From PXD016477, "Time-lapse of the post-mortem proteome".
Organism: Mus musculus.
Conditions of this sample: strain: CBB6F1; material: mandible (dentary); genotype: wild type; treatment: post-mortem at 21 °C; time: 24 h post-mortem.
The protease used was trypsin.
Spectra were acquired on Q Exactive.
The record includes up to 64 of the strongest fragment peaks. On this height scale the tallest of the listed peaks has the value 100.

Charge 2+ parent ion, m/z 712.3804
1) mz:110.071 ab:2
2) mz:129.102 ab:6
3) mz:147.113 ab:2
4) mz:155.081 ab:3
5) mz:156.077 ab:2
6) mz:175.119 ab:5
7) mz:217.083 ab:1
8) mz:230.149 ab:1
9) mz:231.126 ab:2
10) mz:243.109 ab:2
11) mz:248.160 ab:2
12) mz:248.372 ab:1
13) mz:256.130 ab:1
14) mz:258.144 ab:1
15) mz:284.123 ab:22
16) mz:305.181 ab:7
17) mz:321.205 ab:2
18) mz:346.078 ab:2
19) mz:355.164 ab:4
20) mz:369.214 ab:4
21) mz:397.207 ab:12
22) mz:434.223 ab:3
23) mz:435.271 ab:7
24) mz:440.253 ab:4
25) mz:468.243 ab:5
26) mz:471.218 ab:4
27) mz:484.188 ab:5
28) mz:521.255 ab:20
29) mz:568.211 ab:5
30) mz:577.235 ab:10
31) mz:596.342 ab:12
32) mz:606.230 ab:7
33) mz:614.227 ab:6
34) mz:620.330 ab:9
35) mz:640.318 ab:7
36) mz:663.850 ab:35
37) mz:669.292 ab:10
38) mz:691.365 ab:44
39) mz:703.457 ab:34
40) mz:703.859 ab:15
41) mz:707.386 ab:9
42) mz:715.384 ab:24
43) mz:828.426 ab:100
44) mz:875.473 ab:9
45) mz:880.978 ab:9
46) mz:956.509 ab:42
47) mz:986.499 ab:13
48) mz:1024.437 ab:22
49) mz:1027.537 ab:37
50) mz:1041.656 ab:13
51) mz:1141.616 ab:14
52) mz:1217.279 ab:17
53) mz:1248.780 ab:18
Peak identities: imm(H) = 110.071, y1-H2O = 129.102, y1 = 147.113, b2 = 155.081, int. SE = 217.083, y2-H2O = 230.149, y2 = 248.160, a3 = 256.130, int. AVS = 258.144, b3 = 284.123, y3 = 305.181, a4 = 369.214, b4 = 397.207, y4 = 434.223, b5 = 468.243, y5 = 521.255, b6 = 596.342, y6 = 620.330, y13²⁺ = 663.850, y7 = 691.365, precursor-NH3²⁺ = 703.859, b7-H2O = 715.384, y8 = 828.426, y9 = 956.509, y10 = 1027.537
Proposed sequence: PGELAKHAVSEGTK
Assignment confidence: confident, 99%
Calculated mass: 1422.7467 Da
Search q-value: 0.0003
Measured neutral mass: 1422.746 Da